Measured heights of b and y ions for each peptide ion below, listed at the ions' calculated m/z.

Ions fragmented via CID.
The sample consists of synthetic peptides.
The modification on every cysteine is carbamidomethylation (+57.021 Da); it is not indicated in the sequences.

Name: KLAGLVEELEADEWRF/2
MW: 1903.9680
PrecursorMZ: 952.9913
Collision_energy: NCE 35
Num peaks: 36
313.223 4 b_3+
322.187 4 y_2+
370.245 3 b_4+
477.287 2 b_9++
483.329 13 b_5+
508.267 33 y_3+
533.254 1 y_8++
541.808 3 b_10++
577.327 2 b_11++
582.397 25 b_6+
637.309 41 y_4+
662.296 2 y_10++
699.362 5 b_13++
711.440 18 b_7+
752.336 26 y_5+
768.372 11 y_12++
792.401 5 b_14++
796.883 6 y_13++
823.373 39 y_6+
832.402 3 y_14++
840.483 18 b_8+
870.452 100 b_15++
1065.500 34 y_8+
1082.609 21 b_10+
1153.646 12 b_11+
1194.543 36 y_9+
1268.673 25 b_12+
1323.585 73 y_10+
1397.716 23 b_13+
1422.654 39 y_11+
1535.738 7 y_12+
1583.795 5 b_14+
1592.759 15 y_13+
1663.796 22 y_14+
1739.896 1 b_15+
1776.880 6 y_15+

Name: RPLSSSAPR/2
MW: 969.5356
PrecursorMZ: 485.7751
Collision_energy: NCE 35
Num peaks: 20
175.119 40 y_1+
254.161 9 b_2+
259.140 3 y_5++
271.158 12 b_5++
272.172 100 y_2+
343.209 8 y_3+
350.193 7 b_7++
359.198 5 y_7++
367.245 8 b_3+
407.725 16 y_8++
430.241 11 y_4+
454.277 58 b_4+
517.273 10 y_5+
541.309 5 b_5+
604.305 15 y_6+
628.341 10 b_6+
699.378 8 b_7+
717.389 6 y_7+
796.431 65 b_8+
814.442 96 y_8+

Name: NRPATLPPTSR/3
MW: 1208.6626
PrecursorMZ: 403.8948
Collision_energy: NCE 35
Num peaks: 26
136.079 1 b_2++
175.119 1 y_1+
182.103 1 y_3++
220.124 1 b_4++
230.629 1 y_4++
270.648 4 b_5++
271.151 1 b_2+
279.156 100 y_5++
327.190 19 b_6++
335.698 4 y_6++
363.199 1 y_3+
368.204 1 b_3+
375.716 19 b_7++
386.222 21 y_7++
421.740 1 y_8++
424.243 1 b_8++
439.241 1 b_4+
460.251 14 y_4+
470.267 1 y_9++
518.283 1 b_10++
540.289 8 b_5+
548.317 1 y_10++
557.304 37 y_5+
653.373 41 b_6+
670.388 1 y_6+
750.426 1 b_7+

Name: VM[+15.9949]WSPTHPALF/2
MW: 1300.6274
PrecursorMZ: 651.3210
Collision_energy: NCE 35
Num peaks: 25
247.111 24 b_2+
279.170 6 y_2+
343.187 1 y_6++
350.207 1 y_3+
428.195 2 b_7++
433.190 16 b_3+
435.229 1 y_8++
447.260 19 y_4+
512.239 12 b_9++
520.222 27 b_4+
528.269 13 y_9++
568.781 99 b_10++
584.319 4 y_5+
601.787 13 y_10++
617.275 5 b_5+
685.367 2 y_6+
718.323 3 b_6+
782.420 49 y_7+
855.382 22 b_7+
869.452 34 y_8+
952.435 2 b_8+
1023.472 8 b_9+
1055.531 100 y_9+
1136.556 5 b_10+
1202.566 1 y_10+

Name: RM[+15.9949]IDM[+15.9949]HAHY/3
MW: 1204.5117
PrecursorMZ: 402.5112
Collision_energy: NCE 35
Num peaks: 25
152.576 1 b_2++
160.074 1 y_2++
182.081 37 y_1+
209.118 2 b_3++
264.122 9 y_4++
266.631 3 b_4++
304.144 4 b_2+
319.140 4 y_2+
337.639 100 y_5++
340.149 3 b_5++
390.177 37 y_3+
395.153 9 y_6++
408.678 1 b_6++
417.228 8 b_3+
444.197 2 b_7++
451.695 1 y_7++
512.726 69 b_8++
525.213 2 y_8++
527.236 10 y_4+
532.255 39 b_4+
674.271 1 y_5+
679.290 2 b_5+
789.298 1 y_6+
816.349 1 b_6+
887.386 2 b_7+

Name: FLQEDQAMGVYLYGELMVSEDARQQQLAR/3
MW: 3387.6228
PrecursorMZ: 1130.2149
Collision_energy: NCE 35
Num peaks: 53
359.240 1 y_3+
372.212 1 y_6++
389.218 2 b_3+
450.262 1 y_7++
485.781 1 y_8++
487.299 1 y_4+
518.261 2 b_4+
543.294 1 y_9++
615.357 1 y_5+
633.288 4 b_5+
651.331 3 y_11++
700.866 3 y_12++
743.416 3 y_6+
761.346 2 b_6+
766.386 1 y_13++
822.928 1 y_14++
832.384 7 b_7+
887.449 3 y_15++
899.517 1 y_7+
915.960 13 y_16++
963.424 9 b_8+
970.554 4 y_8+
997.492 15 y_17++
1020.445 2 b_9+
1054.034 12 y_18++
1085.581 2 y_9+
1119.514 4 b_10+
1135.565 7 y_19++
1185.099 3 y_20++
1213.610 100 y_21++
1214.624 50 y_10+
1282.577 2 b_11+
1301.656 1 y_11+
1314.649 44 y_23++
1323.614 1 b_23++
1387.644 1 b_24++
1395.661 5 b_12+
1400.724 1 y_12+
1436.192 29 y_25++
1451.673 1 b_25++
1500.713 30 y_26++
1515.702 1 b_26++
1531.765 1 y_13+
1558.725 2 b_13+
1564.742 6 y_27++
1572.244 1 b_27++
1615.746 1 b_14+
1621.284 1 y_28++
1644.849 1 y_14+
1744.789 1 b_15+
1830.913 1 y_16+
1857.873 1 b_16+
1988.913 1 b_17+

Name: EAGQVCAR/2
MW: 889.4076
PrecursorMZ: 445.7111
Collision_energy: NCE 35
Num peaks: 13
175.119 25 y_1+
201.087 24 b_2+
246.156 20 y_2+
253.131 1 y_4++
258.108 4 b_3+
345.671 24 y_6++
386.167 3 b_4+
406.187 100 y_3+
485.235 7 b_5+
505.255 66 y_4+
690.335 18 y_6+
716.303 6 b_7+
761.372 17 y_7+

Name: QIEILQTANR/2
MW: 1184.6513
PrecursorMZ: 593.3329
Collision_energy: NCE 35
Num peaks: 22
175.119 2 y_1+
242.150 10 b_2+
289.162 19 y_2+
295.156 1 y_5++
351.698 1 y_6++
360.199 25 y_3+
371.193 10 b_3+
408.240 4 y_7++
461.247 79 y_4+
472.762 7 y_8++
484.277 16 b_4+
529.304 1 y_9++
589.305 5 y_5+
597.361 1 b_5+
702.389 100 y_6+
725.419 11 b_6+
815.473 27 y_7+
826.467 4 b_7+
897.504 6 b_8+
944.516 48 y_8+
1011.547 3 b_9+
1057.600 1 y_9+

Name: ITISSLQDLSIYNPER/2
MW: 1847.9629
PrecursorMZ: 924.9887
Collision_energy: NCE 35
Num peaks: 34
304.162 1 y_2+
328.223 1 b_3+
401.214 39 y_3+
415.255 2 b_4+
496.264 1 y_8++
502.287 2 b_5+
515.257 54 y_4+
553.777 1 y_9++
615.371 3 b_6+
617.807 1 y_10++
674.349 1 y_11++
678.321 100 y_5+
743.430 6 b_7+
761.381 3 y_13++
791.405 40 y_6+
817.923 13 y_14++
858.457 13 b_8+
868.447 2 y_15++
878.437 75 y_7+
971.541 13 b_9+
991.521 20 y_8+
1058.573 7 b_10+
1106.548 35 y_9+
1171.657 9 b_11+
1234.606 39 y_10+
1334.720 15 b_12+
1347.690 11 y_11+
1434.722 12 y_12+
1448.763 25 b_13+
1521.754 10 y_13+
1545.816 1 b_14+
1634.838 1 y_14+
1674.859 3 b_15+
1735.886 1 y_15+